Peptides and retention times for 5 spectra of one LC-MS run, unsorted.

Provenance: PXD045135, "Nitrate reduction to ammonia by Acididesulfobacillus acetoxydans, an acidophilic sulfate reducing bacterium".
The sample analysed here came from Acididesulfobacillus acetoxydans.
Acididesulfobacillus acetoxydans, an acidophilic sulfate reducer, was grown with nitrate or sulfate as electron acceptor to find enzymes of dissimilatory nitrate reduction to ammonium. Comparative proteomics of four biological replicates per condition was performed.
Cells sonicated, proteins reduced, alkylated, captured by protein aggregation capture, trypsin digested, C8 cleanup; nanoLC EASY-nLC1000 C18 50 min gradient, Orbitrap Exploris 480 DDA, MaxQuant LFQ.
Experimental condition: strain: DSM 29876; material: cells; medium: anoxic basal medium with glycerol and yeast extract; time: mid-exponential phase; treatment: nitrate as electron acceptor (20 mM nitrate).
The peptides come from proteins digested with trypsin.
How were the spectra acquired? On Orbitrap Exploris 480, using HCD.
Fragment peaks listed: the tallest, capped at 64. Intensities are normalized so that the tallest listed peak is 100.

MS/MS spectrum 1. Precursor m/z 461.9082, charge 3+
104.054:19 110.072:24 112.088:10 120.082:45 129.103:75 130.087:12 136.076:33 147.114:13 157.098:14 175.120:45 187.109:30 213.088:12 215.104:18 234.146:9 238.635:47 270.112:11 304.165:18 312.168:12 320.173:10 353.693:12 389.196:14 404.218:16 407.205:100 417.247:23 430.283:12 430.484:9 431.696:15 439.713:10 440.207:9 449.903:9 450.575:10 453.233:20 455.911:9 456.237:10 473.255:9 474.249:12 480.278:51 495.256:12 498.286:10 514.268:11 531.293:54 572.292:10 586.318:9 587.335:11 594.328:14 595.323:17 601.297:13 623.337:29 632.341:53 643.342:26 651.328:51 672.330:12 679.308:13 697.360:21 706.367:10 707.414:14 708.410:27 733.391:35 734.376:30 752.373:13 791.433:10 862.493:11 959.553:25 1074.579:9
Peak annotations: 175.120 (y1); 304.165 (y2); 417.247 (y3); 531.293 (y4); 632.341 (y5); 733.391 (y6); 320.173 (b2); 407.205 (b3); 651.328 (b5); 752.373 (b6); 514.268 (y4-NH3); 389.196 (b3-H2O); 734.376 (b6-H2O); 623.337 (a5); 455.911 (precursor-H2O 3+); 456.237 (precursor-NH3 3+); 112.088 (Imm-R-NH3); 120.082 (Imm-F); 136.076 (Imm-Y)
Best hit: RYSPFTTNIER
How sure: very high, 99%
tR = 17.3 min

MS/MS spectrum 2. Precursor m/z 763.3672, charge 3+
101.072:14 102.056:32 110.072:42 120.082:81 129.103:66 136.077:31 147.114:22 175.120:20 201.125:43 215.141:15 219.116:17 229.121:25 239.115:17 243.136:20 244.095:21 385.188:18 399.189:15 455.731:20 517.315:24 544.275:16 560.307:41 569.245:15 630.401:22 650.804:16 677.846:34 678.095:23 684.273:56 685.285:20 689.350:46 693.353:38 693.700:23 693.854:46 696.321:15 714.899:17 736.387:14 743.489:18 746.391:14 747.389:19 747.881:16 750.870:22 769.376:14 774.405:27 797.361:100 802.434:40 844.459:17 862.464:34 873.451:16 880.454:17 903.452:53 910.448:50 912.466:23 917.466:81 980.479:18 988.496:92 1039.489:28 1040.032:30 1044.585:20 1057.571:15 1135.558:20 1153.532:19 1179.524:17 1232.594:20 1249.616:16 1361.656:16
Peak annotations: 147.114 (y1); 560.307 (y5); 689.350 (y6); 802.434 (y7); 917.466 (y8); 988.496 (y9); 1135.558 (y10); 1249.616 (y11); 239.115 (b2); 569.245 (b5); 684.273 (b6); 797.361 (b7); 399.189 (b7 2+); 910.448 (b8); 455.731 (b8 2+); 1039.489 (b9); 1153.532 (b10); 650.804 (b11 2+); 129.103 (y1-H2O); 243.136 (y4-H2O 2+); 1232.594 (y11-NH3); 201.125 (internal DI-CO); 219.116 (internal FA); 229.121 (internal DI); 244.095 (internal QD); 101.072 (Imm-Q); 102.056 (Imm-E); 110.072 (Imm-H); 120.082 (Imm-F)
Best hit: THMAQDIIENFADLEGQEVK
How sure: high, 90%
tR = 37.0 min

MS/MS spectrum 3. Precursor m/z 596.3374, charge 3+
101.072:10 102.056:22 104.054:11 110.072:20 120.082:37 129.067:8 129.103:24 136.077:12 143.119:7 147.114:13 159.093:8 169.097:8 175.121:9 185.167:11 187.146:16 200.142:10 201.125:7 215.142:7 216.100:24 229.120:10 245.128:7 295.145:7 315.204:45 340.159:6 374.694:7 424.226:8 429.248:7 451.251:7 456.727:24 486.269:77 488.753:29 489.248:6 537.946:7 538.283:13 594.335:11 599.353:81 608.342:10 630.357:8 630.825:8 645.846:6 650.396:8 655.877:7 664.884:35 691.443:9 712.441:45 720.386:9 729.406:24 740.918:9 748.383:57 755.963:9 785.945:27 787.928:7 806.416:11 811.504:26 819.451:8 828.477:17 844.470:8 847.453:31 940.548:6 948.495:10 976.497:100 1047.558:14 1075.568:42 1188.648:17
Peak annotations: 147.114 (y1); 315.204 (y3); 429.248 (y4); 486.269 (y5); 599.353 (y6); 712.441 (y7); 811.504 (y8); 940.548 (y9); 295.145 (b2); 451.251 (b3); 748.383 (b6); 374.694 (b6 2+); 847.453 (b7); 424.226 (b7 2+); 976.497 (b8); 488.753 (b8 2+); 1075.568 (b9); 538.283 (b9 2+); 1188.648 (b10); 129.103 (y1-H2O); 200.142 (y2-H2O); 201.125 (y2-NH3); 720.386 (a6); 819.451 (a7); 948.495 (a8); 169.097 (internal PA); 229.120 (internal EV); 102.056 (Imm-E); 120.082 (Imm-F)
Best hit: FFRPAEVEVLLGNPAK
How sure: very high, 99%
tR = 32.6 min

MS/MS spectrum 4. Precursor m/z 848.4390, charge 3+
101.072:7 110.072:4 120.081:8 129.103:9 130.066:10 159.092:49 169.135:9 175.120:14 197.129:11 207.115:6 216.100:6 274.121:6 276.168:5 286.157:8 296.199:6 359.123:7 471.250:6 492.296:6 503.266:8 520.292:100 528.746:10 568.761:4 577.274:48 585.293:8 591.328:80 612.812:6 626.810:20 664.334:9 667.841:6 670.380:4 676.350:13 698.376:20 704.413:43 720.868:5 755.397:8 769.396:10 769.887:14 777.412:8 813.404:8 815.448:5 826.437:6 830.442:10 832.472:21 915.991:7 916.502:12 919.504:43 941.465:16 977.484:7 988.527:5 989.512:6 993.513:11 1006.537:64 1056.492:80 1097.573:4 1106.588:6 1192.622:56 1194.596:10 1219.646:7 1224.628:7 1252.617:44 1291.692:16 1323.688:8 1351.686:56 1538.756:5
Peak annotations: 175.120 (y1); 276.168 (y2); 520.292 (y4); 591.328 (y5); 704.413 (y6); 832.472 (y7); 919.504 (y8); 1006.537 (y9); 1192.622 (y10); 1291.692 (y11); 471.250 (b3); 585.293 (b4); 698.376 (b5); 755.397 (b6); 826.437 (b7); 941.465 (b8); 1056.492 (b9); 528.746 (b9 2+); 577.274 (b10 2+); 1252.617 (b11); 626.810 (b11 2+); 1351.686 (b12); 676.350 (b12 2+); 503.266 (y4-NH3); 815.448 (y7-NH3); 988.527 (y9-H2O); 989.512 (y9-NH3); 568.761 (b10-NH3 2+); 670.380 (a5); 1224.628 (a11); 1323.688 (a12); 169.135 (internal PV-CO); 197.129 (internal PV); 216.100 (internal SQ); 274.121 (internal WS); 286.157 (internal VW); 296.199 (internal PVV); 359.123 (internal GADD); 101.072 (Imm-Q); 120.081 (Imm-F); 159.092 (Imm-W)
Best hit: RWQNIGADDPVVWSSQIAPFTR
How sure: very high, 99%
tR = 35.7 min

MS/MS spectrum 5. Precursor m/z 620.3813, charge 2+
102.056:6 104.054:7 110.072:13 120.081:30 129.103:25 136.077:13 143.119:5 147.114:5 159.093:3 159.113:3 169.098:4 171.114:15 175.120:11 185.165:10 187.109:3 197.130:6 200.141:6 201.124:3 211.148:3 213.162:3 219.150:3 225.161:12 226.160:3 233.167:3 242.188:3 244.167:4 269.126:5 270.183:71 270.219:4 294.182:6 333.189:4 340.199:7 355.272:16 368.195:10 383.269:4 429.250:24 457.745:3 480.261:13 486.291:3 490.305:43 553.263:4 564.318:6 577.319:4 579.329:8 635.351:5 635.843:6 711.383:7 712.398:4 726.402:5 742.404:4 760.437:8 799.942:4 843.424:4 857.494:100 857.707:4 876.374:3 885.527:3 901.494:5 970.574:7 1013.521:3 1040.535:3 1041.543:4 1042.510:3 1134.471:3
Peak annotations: 147.114 (y1); 294.182 (y2); 490.305 (y4); 760.437 (y7); 857.494 (y8); 429.250 (y8 2+); 970.574 (y9); 171.114 (b2); 270.183 (b3); 383.269 (b4); 129.103 (y1-H2O); 143.119 (a2); 242.188 (a3); 355.272 (a4); 185.165 (internal VI-CO); 197.130 (internal VP); 213.162 (internal VI); 269.126 (internal PGN); 368.195 (internal PGNV); 564.318 (internal PGNVPV); 120.081 (Imm-F)
Best hit: LGVIPGNVPVFK
How sure: very high, 99%
tR = 30.4 min